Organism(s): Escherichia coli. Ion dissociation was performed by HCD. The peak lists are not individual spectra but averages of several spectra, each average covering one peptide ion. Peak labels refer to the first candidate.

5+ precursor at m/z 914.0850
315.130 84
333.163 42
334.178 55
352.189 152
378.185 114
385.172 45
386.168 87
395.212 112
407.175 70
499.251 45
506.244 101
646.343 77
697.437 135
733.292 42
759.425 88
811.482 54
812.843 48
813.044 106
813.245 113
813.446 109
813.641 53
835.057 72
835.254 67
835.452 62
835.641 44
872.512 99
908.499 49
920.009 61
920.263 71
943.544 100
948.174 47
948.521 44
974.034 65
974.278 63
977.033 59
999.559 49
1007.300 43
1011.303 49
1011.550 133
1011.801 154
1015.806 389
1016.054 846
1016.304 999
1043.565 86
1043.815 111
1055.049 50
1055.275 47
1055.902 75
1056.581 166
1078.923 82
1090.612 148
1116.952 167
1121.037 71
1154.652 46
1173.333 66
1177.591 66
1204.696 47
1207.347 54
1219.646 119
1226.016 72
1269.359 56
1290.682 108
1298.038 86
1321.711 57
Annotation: [(378.185, "b3"), (506.244, "b4"), (697.437, "y6"), (811.482, "y7"), (999.559, "y9"), (1056.581, "y10"), (1116.952, "y33 3+"), (1154.652, "y34 3+"), (1219.646, "y11"), (1269.359, "y38 3+"), (1290.682, "y12")]
Match: VFMQPASEGTGIIAGGAMRAVLEVAGVHN[+0.9840]VLAKAYGSTNPINVVR (strong, 85%); or something unlisted (very weak, 15%)
Mods: deamidation on N29
Elemental formula: C201H329N57O60S2
Calculated mass: 4565.3887 Da
From protein: Small ribosomal subunit protein uS5 (rpsE, P0A7W1)
Position in protein: 94-138
Species: Escherichia coli
Order taken from the database: V1-M3, P5-S7, E8-G11, I13-K33, S37-T38, P40-R45